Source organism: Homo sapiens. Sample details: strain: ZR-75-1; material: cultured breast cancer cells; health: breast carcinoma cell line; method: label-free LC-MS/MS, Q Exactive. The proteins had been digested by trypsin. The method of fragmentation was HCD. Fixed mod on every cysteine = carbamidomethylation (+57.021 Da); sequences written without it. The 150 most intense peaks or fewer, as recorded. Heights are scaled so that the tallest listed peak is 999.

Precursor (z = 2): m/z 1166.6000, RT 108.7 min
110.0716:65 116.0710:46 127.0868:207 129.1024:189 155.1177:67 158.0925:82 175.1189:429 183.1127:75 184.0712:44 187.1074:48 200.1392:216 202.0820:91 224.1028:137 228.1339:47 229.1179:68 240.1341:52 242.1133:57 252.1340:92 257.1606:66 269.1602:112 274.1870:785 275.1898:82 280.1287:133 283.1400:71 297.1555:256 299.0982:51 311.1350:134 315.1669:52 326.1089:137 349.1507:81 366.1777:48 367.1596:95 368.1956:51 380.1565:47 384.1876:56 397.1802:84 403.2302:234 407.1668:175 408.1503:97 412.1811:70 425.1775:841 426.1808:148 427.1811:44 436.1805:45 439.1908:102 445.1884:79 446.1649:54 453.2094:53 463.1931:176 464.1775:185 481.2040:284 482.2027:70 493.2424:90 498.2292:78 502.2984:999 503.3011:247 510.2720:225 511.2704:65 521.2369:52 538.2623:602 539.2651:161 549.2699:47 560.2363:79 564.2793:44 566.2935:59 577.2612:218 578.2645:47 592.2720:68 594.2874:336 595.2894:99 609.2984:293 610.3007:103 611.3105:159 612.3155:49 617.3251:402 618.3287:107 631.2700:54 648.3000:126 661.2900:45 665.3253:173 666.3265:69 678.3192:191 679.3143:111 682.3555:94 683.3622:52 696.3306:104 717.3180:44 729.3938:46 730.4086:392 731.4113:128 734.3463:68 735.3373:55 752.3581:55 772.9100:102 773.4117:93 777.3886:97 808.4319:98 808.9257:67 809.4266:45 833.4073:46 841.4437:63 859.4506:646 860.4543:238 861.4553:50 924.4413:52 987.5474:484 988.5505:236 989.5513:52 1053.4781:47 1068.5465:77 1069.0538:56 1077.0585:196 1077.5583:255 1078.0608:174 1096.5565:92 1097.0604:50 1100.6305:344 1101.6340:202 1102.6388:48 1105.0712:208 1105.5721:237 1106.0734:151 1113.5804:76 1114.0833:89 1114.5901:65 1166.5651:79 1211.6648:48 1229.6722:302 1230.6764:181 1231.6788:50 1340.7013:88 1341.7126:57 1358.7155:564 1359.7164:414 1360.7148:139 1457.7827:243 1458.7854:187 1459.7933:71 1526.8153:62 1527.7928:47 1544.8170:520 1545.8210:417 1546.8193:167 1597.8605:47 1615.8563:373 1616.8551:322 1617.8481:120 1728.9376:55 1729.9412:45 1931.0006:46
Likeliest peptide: [Acetyl]-M[Oxidation]VNSNLASVEELKEIDVEVR (0.90)
Modified residues: acetylation on the N-terminus and oxidation on M1; Elemental formula: C98H166N26O37S; Precursor mass error: +9.7 ppm; Protein: Pyruvate dehydrogenase E1 component subunit alpha, somatic form, mitochondrial (PDHA1, P08559); Organism: Homo sapiens; Stretches of unproven order: M1-N5
Marked peaks: 158.0925 [y1-NH3], 175.1189 [y1], 184.0712 [internal-NS-H2O], 187.1074 [internal-SV], 200.1392 [internal-NL-CO], 202.0820 [internal-NS], 228.1339 [internal-NL], 229.1179 [internal-VE], 257.1606 [y2-NH3], 274.1870 [y2], 275.1898 [y2 M+1], 297.1555 [internal-SNL-H2O], 315.1669 [internal-SNL], 403.2302 [y3], 502.2984 [y4], 503.3011 [y4 M+1], 617.3251 [y5], 618.3287 [y5 M+1], 717.3180 [b6], 729.3938 [y12++], 730.4086 [y6], 731.4113 [y6 M+1], 772.9100 [y13++], 773.4117 [y13++ M+1], 808.4319 [y14++], 841.4437 [y7-H2O], 859.4506 [y7], 860.4543 [y7 M+1], 861.4553 [y7 M+2], 987.5474 [y8], 988.5505 [y8 M+1], 989.5513 [y8 M+2], 1100.6305 [y9], 1101.6340 [y9 M+1], 1102.6388 [y9 M+2], 1211.6648 [y10-H2O], 1229.6722 [y10], 1230.6764 [y10 M+1], 1231.6788 [y10 M+2], 1340.7013 [y11-H2O], 1341.7126 [y11-H2O M+1], 1358.7155 [y11], 1359.7164 [y11 M+1], 1360.7148 [y11 M+2], 1457.7827 [y12], 1458.7854 [y12 M+1], 1459.7933 [y12 M+2], 1526.8153 [y13-H2O], 1527.7928 [y13-NH3], 1544.8170 [y13], 1545.8210 [y13 M+1], 1546.8193 [y13 M+2], 1615.8563 [y14], 1616.8551 [y14 M+1], 1617.8481 [y14 M+2], 1728.9376 [y15], 1729.9412 [y15 M+1]